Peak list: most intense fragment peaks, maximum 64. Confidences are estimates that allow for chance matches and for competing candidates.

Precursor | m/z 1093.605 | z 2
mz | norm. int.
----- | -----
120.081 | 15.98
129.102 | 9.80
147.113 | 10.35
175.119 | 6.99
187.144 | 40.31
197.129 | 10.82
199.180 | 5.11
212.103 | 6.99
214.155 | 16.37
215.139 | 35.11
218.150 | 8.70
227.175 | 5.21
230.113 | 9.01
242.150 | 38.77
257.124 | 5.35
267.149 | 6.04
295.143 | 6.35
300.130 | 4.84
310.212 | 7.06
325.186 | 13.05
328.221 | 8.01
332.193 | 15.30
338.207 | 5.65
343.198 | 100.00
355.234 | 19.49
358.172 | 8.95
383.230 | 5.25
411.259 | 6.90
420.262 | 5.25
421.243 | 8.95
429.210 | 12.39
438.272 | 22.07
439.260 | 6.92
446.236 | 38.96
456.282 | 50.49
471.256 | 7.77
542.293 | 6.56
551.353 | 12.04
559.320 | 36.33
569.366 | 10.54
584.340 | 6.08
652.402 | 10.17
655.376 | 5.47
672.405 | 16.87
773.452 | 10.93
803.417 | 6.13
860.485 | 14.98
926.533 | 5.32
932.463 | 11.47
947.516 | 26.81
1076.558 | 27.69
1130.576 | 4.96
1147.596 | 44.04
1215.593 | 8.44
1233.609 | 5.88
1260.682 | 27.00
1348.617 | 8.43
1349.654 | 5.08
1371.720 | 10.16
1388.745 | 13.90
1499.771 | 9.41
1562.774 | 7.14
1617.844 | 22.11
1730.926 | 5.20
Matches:
1) TIQLLTQQLAESSTLLNNAK (high)
Mods: none
Theoretical neutral mass: 2185.1954 Da
Cleavages seen: 17 of 19
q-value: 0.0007
What each peak is:
343.198 → b3
456.282 → b4
1147.596 → y11
187.144 → a2
446.236 → y4
242.150 → IQ internal
559.320 → y5
215.139 → b2
1076.558 → y10
1260.682 → y12
947.516 → y9
1617.844 → y15
438.272 → b4-H2O
355.234 → IQL internal
672.405 → y6
214.155 → IQ-CO internal
332.193 → y3
860.485 → y8
1388.745 → y13
325.186 → b3-H2O
429.210 → y4-NH3
551.353 → b5-H2O
773.452 → y7
197.129 → b2-H2O
569.366 → b5
147.113 → y1
652.402 → b6-H2O
1371.720 → y13-NH3
129.102 → y1-H2O
1499.771 → y14-NH3
230.113 → TQ internal
358.172 → TQQ internal
218.150 → y2
328.221 → LLT internal
471.256 → LTQQ internal
310.212 → LLT-H2O internal
212.103 → TQ-H2O internal
439.260 → b4-NH3
542.293 → y5-NH3
655.376 → y6-NH3
257.124 → QQ internal
926.533 → b8
227.175 → LL internal
1730.926 → y16
199.180 → LL-CO internal
1130.576 → y11-NH3
300.130 → NNA internal

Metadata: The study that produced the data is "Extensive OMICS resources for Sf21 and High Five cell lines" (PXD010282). Organisms in this study: Spodoptera frugiperda and Trichoplusia ni. Sample details: strain: Sf21; material: cells; extract: tryptic peptides, high pH reversed-phase prefractionated; method: MaxQuant Andromeda peak list, HCD FTMS. Enzymatic digestion was performed using trypsin. Note that fragments of known charge are reported as if singly charged.